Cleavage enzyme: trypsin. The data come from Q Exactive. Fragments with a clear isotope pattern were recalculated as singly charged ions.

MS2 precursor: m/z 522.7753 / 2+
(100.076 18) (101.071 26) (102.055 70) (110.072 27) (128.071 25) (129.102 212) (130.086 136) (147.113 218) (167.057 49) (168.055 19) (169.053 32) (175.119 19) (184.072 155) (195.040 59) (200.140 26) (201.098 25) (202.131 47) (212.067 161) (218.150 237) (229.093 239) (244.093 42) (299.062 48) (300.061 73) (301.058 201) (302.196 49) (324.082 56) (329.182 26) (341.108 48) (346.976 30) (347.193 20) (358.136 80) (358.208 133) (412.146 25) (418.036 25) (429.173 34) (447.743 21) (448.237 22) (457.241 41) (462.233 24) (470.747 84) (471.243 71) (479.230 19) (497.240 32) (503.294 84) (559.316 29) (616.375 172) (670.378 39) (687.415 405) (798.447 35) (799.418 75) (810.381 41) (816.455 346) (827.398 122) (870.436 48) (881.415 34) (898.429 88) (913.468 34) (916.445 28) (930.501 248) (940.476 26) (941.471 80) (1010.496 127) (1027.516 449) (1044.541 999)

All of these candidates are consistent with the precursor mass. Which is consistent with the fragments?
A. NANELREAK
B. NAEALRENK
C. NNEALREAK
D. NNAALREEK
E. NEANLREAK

C.

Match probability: 0.99
Annotated peaks: 102.055 imm. E | 129.102 y1-18 | 130.086 y1-17 | 147.113 y1 | 200.140 y2-18 | 201.098 a2 | 212.067 b2-17 | 218.150 y2 | 229.093 b2 | 244.093 int NE | 329.182 y3-18 | 341.108 b3-17 | 347.193 y3 | 358.136 b3 | 412.146 b4-17 | 429.173 b4 | 457.241 y8-17^2 | 503.294 y4 | 616.375 y5 | 687.415 y6 | 798.447 y7-18 | 810.381 b7-17 | 816.455 y7 | 827.398 b7 | 881.415 b8-17 | 898.429 b8 | 913.468 y8-17 | 930.501 y8 | 1044.541 parent